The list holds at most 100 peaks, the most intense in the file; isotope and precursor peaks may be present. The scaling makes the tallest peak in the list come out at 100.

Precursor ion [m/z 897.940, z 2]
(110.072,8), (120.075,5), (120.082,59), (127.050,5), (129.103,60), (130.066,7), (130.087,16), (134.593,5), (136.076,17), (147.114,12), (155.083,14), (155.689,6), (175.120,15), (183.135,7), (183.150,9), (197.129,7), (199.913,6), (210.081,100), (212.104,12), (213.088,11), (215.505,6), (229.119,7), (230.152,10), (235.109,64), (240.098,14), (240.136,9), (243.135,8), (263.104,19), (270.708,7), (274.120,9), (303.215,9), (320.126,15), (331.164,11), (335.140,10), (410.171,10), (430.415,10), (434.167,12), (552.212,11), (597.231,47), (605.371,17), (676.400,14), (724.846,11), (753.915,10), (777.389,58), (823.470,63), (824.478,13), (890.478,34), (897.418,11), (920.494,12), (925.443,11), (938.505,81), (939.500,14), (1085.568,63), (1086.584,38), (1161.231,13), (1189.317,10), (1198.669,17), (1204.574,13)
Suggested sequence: DFGNYLFN[Deamidated]FASAATKK [secure, 99%]
PTMs: deamidation on N8
Elemental formula: C84H119N19O25
Cleavages seen: 10 of 15
Protein: Synapse-associated protein 1 (SYAP1, Q96A49)
Species: Homo sapiens
Precursor neutral mass: 1793.865 Da
Residues whose order the peaks leave open: D1-F2, S11-K15
Explained peaks: immonium F (120.08); y1-H2O (129.10); y1-NH3 (130.09); immonium Y (136.08); y1 (147.11); internal TK (230.15); a2 (235.11); b2 (263.10); b3 (320.13); internal SAAT (331.16); internal GNY (335.14); internal FN[Deamidated]F (410.17); b4 (434.17); b5 (597.23); y6 (605.37); y7 (676.40); y8 (823.47); y8 iso1 (824.48); y9-H2O (920.49); y9 (938.51); y9 iso1 (939.50); y10 (1085.57); y11 (1198.67)

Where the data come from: The sample analysed here came from Homo sapiens. Enzyme: trypsin. Fragmentation method: HCD.